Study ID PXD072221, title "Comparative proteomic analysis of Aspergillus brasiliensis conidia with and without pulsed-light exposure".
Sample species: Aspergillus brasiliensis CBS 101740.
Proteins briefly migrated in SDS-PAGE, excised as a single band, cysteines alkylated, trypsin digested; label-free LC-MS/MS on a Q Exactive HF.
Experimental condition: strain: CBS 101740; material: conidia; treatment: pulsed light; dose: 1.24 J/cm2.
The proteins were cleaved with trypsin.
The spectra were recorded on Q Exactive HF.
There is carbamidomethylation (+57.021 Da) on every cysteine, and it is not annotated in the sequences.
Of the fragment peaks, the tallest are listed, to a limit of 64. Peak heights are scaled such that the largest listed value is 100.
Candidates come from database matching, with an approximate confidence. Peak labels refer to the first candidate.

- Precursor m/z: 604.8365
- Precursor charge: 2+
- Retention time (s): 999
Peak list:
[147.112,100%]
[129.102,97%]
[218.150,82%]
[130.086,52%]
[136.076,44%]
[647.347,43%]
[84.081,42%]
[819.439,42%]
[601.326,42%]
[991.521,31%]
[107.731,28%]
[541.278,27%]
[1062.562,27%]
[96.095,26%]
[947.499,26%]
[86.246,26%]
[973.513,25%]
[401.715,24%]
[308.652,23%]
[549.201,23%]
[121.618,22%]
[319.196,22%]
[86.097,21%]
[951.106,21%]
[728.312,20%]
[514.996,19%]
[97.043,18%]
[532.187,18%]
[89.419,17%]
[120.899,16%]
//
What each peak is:
mz,ion
147.11,y1
218.15,y2
319.20,y3
647.35,b5
819.44,b7
991.52,b9
1062.56,b10
129.10,y1-H2O
130.09,y1-NH3
401.72,b7-NH3^2
973.51,b9-H2O
84.08,imm K-NH3
86.10,imm L/I
136.08,imm Y
Rank 1: RLYVDTAATAK (confidence 0.99)
Mods: none
Elemental formula: C53H89N15O17
Precursor mass error: +2.0 ppm
Share of listed intensity explained: 64%
Bond coverage: 5 of 10
Protein's organism: Aspergillus brasiliensis
Precursor neutral mass: 1207.658 Da
Order not fixed by the main ion series: R1-D5, T6-A7